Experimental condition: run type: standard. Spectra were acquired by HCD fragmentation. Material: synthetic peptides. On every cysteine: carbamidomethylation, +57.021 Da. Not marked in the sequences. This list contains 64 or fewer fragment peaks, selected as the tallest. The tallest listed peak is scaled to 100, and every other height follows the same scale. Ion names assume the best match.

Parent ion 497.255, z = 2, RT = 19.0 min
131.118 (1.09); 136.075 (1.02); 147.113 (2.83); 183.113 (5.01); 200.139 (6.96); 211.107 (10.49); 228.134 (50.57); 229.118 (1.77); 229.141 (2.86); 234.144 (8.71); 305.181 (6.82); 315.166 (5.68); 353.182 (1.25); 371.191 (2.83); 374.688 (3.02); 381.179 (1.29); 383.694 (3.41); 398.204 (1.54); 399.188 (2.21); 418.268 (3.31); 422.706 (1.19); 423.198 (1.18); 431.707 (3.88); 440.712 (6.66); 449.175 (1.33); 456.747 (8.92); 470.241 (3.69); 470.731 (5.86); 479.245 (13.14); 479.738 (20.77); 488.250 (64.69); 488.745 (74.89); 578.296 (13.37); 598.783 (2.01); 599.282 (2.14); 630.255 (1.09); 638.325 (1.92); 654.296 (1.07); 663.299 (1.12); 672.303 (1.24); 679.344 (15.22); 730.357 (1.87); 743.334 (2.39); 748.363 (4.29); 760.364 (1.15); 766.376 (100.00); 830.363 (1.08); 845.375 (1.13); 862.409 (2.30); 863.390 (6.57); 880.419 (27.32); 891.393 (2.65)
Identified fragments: 147.113 y1; 200.139 a2; 211.107 b2-NH3; 228.134 b2; 234.144 y2; 305.181 y3; 315.166 b3; 374.688 y7-H2O++; 383.694 y7++; 398.204 b4-H2O; 399.188 b4-NH3; 418.268 y4; 431.707 y8-H2O++; 440.712 y8++; 488.250 p-H2O++; 488.745 p-NH3++; 578.296 y5; 672.303 b6-NH3; 679.344 y6; 743.334 b7-NH3; 748.363 y7-H2O; 760.364 b7; 766.376 y7; 830.363 b8-NH3; 862.409 y8-H2O; 863.390 y8-NH3; 880.419 y8
Matches:
1. LNSTCLASK [99%]
Modifications: only the fixed ones
Formula: C40H72N12O15S
Calculated monoisotopic mass: 992.4961 Da
Matched intensity: 83%
Bond coverage: 8 of 8
Observed mass: 992.495 Da
Order taken from the database: none